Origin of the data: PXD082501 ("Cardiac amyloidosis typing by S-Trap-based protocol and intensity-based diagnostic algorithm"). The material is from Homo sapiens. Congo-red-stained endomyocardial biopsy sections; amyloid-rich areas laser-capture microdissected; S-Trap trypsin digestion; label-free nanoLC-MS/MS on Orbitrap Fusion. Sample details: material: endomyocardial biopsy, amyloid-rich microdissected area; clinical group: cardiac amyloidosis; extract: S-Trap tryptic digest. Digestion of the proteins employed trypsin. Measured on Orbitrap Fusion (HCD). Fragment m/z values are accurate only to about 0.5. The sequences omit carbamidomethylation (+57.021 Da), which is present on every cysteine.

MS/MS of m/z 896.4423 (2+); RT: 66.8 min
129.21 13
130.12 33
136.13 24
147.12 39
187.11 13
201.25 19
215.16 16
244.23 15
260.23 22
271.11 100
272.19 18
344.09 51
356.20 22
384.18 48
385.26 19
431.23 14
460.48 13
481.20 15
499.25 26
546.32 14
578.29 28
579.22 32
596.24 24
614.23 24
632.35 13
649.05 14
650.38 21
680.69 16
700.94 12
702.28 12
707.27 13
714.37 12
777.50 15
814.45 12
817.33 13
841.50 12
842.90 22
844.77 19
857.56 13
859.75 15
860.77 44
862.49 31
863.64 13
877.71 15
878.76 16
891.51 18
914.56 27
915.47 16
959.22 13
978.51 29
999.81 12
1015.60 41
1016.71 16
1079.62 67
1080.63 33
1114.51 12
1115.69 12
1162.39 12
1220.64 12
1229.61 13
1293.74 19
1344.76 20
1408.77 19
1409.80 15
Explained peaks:
- 147.12: y1
- 260.23: y2
- 777.50: y6
- 891.51: y7
- 978.51: y8
- 1079.62: y9
- 1293.74: y11
- 1408.77: y12
- 271.11: b2
- 384.18: b3
- 499.25: b4
- 614.23: b5
- 814.45: b7
- 1015.60: b9
- 1162.39: b10
- 129.21: y1-H2O
- 130.12: y1-NH3
- 481.20: b4-H2O
- 596.24: b5-H2O
- 356.20: a3
- 1016.71: b9 isotope
- 1080.63: y9 isotope
- 1409.80: y12 isotope
Candidates:
1. [Formyl]-LELDDVTSNM[Oxidation]EQIIK (85%)
Modified residues: formylation on the N-terminus and oxidation on M10 | Molecular formula: C75H126N18O30S | Precursor mass error: +5.2 ppm | Intensity explained: 47% | Backbone bonds with an ion: 11 of 14 | Neutral mass: 1790.870 Da